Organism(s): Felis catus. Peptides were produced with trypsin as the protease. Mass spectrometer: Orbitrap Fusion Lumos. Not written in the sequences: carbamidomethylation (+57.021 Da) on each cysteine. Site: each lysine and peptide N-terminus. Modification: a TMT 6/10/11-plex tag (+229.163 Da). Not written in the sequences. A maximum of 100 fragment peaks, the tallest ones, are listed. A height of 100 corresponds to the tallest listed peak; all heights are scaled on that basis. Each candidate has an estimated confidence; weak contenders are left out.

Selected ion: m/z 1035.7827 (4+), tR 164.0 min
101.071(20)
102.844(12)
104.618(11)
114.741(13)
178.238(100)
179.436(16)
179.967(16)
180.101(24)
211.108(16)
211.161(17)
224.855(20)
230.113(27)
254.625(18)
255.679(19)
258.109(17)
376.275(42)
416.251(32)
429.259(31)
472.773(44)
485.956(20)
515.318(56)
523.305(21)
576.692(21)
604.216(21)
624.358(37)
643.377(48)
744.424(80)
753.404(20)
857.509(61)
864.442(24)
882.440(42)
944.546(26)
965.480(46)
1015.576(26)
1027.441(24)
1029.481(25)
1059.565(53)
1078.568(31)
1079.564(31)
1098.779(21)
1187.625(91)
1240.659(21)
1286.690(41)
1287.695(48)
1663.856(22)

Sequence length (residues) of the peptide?
Number of residues: 31.

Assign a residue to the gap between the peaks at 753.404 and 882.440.
The step is 129.036; glutamate (E) has residue mass 129.043 and matches it.

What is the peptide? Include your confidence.
WVQTLSDQVQEEVLNTQVTQELTVLM[Oxidation]EETM[Oxidation]K (confidence 99%)

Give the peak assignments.
376.275 -> y1+, 523.305 -> y2+, 624.358 -> y3+, 753.404 -> y4+, 882.440 -> y5+, 1029.481 -> y6+, 416.251 -> b1+, 515.318 -> b2+, 643.377 -> b3+, 744.424 -> b4+, 857.509 -> b5+, 944.546 -> b6+, 1059.565 -> b7+, 1187.625 -> b8+, 1286.690 -> b9+, 864.442 -> y5-H2O+, 965.480 -> y6-CH4SO+, 1078.568 -> y7-CH4SO+, 230.113 -> internal QT, 258.109 -> internal QE, 101.071 -> immonium Q, 1079.564 -> y7-CH4SO+ isotope, 1287.695 -> b9+ isotope

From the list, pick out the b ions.
b1, b2, b3, b4, b5, b6, b7, b8 and b9.

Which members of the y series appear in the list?
y1, y2, y3, y4, y5 and y6.

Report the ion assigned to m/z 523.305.
m/z 523.305 is assigned as y2+, that is, the last 2 residues (MK), charge 1+.